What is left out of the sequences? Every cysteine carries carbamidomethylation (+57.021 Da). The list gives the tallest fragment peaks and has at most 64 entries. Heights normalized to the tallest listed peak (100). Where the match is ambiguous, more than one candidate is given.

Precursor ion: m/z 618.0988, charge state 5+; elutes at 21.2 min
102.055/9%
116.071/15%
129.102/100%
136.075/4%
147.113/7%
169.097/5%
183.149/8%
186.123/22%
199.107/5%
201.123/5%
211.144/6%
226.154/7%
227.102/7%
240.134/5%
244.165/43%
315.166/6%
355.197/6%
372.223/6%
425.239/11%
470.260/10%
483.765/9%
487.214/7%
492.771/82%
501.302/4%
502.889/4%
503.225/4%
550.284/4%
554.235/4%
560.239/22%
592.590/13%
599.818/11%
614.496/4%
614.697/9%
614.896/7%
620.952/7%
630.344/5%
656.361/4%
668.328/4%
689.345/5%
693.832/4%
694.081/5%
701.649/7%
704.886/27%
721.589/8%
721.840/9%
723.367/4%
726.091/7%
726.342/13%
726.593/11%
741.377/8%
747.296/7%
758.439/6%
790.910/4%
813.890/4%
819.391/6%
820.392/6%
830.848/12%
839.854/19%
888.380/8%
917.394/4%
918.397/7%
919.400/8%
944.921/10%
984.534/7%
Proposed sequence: GKEGDSEKESEKSDGDPIVDPEKEKEPK [very strong, 99%]
Mods: none; Precursor mass error: +0.0 ppm; Matched intensity: 78%; Protein's organism: Homo sapiens; Precursor neutral mass: 3085.458 Da; Stretches of unproven order: G1-K2, G4-D5, S6-D14, G15-D16, P21-E22, K25-E26
Fragment annotation: 147.113 (y1+), 244.165 (y2+), 501.302 (y4+), 630.344 (y5+), 758.439 (y6+), 984.534 (y8+), 492.771 (y8++), 550.284 (y9++), 599.818 (y10++), 656.361 (y11++), 704.886 (y12++), 470.260 (y12+++), 790.910 (y14++), 186.123 (b2+), 315.166 (b3+), 487.214 (b5+), 502.889 (b14+++), 839.854 (b16++), 560.239 (b16+++), 888.380 (b17++), 592.590 (b17+++), 944.921 (b18++), 701.649 (b20+++), 129.102 (y1-H2O+), 226.154 (y2-H2O+), 355.197 (y3-H2O+), 483.765 (y8-H2O++), 169.097 (b2-NH3+), 830.848 (b16-H2O++), 614.496 (p-H2O^5), 614.697 (p-NH3^5), 183.149 (PI-CO internal), 199.107 (PE-CO internal), 211.144 (PI internal), 227.102 (PE internal), 425.239 (DPIV internal), 741.377 (PEKEKE internal), 102.055 (E immonium), 503.225 (b14+++ 13C), 614.896 (p-NH3^5 13C)

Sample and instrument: The specimen is from Homo sapiens. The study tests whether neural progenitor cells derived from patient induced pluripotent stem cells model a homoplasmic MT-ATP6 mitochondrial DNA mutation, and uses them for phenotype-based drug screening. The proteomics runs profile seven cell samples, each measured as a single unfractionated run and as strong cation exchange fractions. The sample: method: strong cation exchange fractionation; extract: strong cation exchange peptide fraction; fraction: SCX fraction 4. Digestion: trypsin. Fragmentation by HCD.